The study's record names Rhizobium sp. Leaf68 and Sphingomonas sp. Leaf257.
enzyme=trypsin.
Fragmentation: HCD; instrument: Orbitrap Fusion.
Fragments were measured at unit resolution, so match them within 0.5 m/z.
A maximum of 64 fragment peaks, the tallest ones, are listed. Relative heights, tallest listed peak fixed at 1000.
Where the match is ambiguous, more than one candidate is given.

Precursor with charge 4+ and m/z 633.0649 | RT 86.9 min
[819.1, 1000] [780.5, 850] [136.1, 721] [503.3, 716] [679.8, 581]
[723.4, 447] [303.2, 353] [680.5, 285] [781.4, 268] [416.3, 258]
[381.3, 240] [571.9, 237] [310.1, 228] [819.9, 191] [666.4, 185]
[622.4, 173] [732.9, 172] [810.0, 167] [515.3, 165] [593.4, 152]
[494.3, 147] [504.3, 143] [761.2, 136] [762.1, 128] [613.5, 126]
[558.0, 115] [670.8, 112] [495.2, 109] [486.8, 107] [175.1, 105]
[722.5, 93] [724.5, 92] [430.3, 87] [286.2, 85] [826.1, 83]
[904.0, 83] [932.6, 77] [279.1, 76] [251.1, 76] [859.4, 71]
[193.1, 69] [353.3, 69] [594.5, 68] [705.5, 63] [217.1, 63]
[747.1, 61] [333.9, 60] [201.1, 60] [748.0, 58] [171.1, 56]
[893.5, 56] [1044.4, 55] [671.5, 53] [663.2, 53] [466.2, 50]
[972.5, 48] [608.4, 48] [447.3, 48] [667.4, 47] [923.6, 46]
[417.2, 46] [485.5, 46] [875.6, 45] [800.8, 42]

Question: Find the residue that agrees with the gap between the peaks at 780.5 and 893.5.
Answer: Observed 113.0, residue mass 113.1, matched to leucine or isoleucine (L/I).

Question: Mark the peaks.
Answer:
b15^2: 819.1
y8: 780.5
immonium Y: 136.1
y5: 503.3
b13^2: 679.8
y7: 723.4
y3: 303.2
y8+i: 781.4
y4: 416.3
b4: 381.3
b11^2: 571.9
b3: 310.1
y6: 666.4
b12^2: 622.4
b15-H2O^2: 810.0
b10^2: 515.3
b6: 593.4
b5: 494.3
y5+i: 504.3
b12-H2O^2: 613.5
b13-H2O^2: 670.8
b9^2: 486.8
y1: 175.1
b7: 722.5
y7+i: 724.5
b8^2: 430.3
y3-NH3: 286.2
b17^2: 904.0
b18^2: 932.6
b8: 859.4
b6+i: 594.5
y6^2: 333.9
y9: 893.5
a5: 466.2
b9: 972.5
y9^2: 447.3
y6+i: 667.4
b18-H2O^2: 923.6
y4+i: 417.2

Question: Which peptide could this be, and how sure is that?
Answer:
  DGHALVEHLGLTDYDLGGYSLGAR - 99%

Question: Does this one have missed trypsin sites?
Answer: Missed cleavages: none.

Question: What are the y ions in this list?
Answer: y1, y3, y4, y5, y6, y7, y8 and y9.

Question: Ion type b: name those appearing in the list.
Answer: b3, b4, b5, b6, b7, b8, b9, b10, b11, b12, b13, b15, b17 and b18.